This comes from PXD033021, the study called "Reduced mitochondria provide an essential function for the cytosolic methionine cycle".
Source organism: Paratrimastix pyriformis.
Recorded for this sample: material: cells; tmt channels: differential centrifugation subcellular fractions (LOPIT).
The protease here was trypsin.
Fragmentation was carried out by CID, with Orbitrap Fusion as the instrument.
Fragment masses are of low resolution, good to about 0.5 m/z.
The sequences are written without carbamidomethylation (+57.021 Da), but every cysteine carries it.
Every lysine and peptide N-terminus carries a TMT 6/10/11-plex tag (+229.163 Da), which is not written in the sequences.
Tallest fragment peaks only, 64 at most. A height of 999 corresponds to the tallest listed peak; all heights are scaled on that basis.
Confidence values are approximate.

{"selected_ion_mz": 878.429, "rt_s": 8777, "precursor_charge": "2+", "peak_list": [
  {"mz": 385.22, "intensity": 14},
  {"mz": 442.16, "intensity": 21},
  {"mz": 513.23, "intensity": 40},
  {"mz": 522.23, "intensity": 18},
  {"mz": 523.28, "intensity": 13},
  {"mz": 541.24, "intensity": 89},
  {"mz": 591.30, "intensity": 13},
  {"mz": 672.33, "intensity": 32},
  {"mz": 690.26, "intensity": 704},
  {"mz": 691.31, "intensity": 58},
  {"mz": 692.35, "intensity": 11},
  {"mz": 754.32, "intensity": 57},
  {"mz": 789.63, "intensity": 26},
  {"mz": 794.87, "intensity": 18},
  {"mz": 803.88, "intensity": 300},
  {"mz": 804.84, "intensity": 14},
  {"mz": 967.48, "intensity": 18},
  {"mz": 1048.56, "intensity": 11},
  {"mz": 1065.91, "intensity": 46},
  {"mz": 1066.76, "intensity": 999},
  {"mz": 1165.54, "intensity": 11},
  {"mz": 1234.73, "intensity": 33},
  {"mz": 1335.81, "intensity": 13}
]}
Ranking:
1. FTLDCTVPATDGVM, 0.90
Modifications: only the fixed ones
Formula: C73[13C]4H123N16[15N]O25S2
Monoisotopic mass: 1754.8422 Da
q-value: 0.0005
Organism: Paratrimastix pyriformis
Observed mass: 1754.843 Da
Stretches of unproven order: F1-T6, P8-A9, D11-M14
Assignments: 522.23 = y5; 672.33 = y7-18; 690.26 = y7; 691.31 = y7 iso1; 789.63 = y8; 967.48 = b6; 1048.56 = b7-18; 1066.76 = b7; 1234.73 = b9; 1335.81 = b10